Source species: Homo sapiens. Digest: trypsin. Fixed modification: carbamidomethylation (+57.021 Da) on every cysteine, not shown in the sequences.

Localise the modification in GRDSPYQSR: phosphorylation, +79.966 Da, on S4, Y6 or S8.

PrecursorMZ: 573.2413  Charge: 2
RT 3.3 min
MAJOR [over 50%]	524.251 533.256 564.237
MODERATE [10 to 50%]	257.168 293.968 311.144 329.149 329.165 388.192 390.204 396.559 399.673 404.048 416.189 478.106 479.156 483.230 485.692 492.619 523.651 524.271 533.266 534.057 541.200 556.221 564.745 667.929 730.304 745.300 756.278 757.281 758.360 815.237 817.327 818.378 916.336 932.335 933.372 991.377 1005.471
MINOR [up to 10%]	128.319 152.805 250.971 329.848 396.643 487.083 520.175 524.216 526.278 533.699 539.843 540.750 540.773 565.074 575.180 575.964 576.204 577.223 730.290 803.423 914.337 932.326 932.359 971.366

Checked against b4 at 416.189 and y5 at 730.290: Y6 fits, no fit for S4. y3 at 390.204 and b6 at 756.278: consistent with Y6, not with S8. Modified at Y6: GRDSPY(ph)QSR.

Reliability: very high
Fragment annotation: {"390.20": "y3", "730.29": "y5", "817.33": "y6", "932.36": "y7", "416.19": "b4", "756.28": "b6", "971.37": "b8", "914.34": "y7-H2O", "311.14": "b3-H2O", "388.19": "a4", "524.25": "prec-H3PO4++", "564.24": "prec-H2O++"}